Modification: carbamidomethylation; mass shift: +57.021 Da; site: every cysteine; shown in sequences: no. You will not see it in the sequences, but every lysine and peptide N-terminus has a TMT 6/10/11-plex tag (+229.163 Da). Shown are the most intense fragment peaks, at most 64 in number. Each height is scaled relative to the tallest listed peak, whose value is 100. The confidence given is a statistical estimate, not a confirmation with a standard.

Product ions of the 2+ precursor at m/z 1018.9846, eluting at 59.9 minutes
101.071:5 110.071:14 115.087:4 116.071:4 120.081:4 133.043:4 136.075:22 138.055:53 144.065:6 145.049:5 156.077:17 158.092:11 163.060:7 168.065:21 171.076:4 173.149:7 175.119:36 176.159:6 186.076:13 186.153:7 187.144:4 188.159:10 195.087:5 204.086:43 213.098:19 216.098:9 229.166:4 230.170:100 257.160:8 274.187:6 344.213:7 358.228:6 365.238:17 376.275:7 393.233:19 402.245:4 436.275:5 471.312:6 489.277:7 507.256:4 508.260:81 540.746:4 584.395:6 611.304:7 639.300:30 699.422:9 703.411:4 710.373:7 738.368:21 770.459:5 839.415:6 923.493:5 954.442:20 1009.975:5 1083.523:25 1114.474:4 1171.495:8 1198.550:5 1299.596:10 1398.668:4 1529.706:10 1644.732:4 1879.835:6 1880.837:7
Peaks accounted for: 175.119 -> y1 +R | 274.187 -> y2 +V | 402.245 -> y3 +Q | 489.277 -> y4 +S | 703.411 -> y6 +TI | 923.493 -> y8 +GY | 1083.523 -> y9 +C | 1198.550 -> y10 +D | 1299.596 -> y11 +T | 1398.668 -> y12 +V | 1529.706 -> y13 +M | 1644.732 -> y14 +D | 393.233 -> b1 +Y | 508.260 -> b2 +D | 639.300 -> b3 +M | 738.368 -> b4 +V | 839.415 -> b5 +T | 954.442 -> b6 +D | 1114.474 -> b7 +C | 1171.495 -> b8 +G | 158.092 -> y1-NH3 | 257.160 -> y2-NH3 | 365.238 -> a1 | 611.304 -> a3 | 710.373 -> a4 | 1009.975 -> parent-H2O++ | 216.098 -> int(SQ) | 101.071 -> imm. Q | 133.043 -> imm. C(cam) | 136.075 -> imm. Y | 230.170 -> cleaved tag
Proposed peptide: YDMVTDCGYTISQVR (prob. 0.99)
Mods: only the fixed ones | Monoisotopic mass: 2035.9546 Da | Mass error: +0.0 ppm | Matched intensity: 60% | Backbone bonds with an ion: 13 of 14 | Precursor neutral mass: 2035.955 Da | Order not shown by the fragments: T10-I11

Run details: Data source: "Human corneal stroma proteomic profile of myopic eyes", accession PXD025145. Species: Homo sapiens. Lenticule stroma pooled, SDT lysis, FASP trypsin digestion, TMT labelling (6 channels), high-pH reversed-phase fractionation; nano-LC C18, Q Exactive positive mode, data-dependent top-10 HCD. Protein cleavage by trypsin. Peptides were fragmented with HCD and the spectra were recorded on Q Exactive.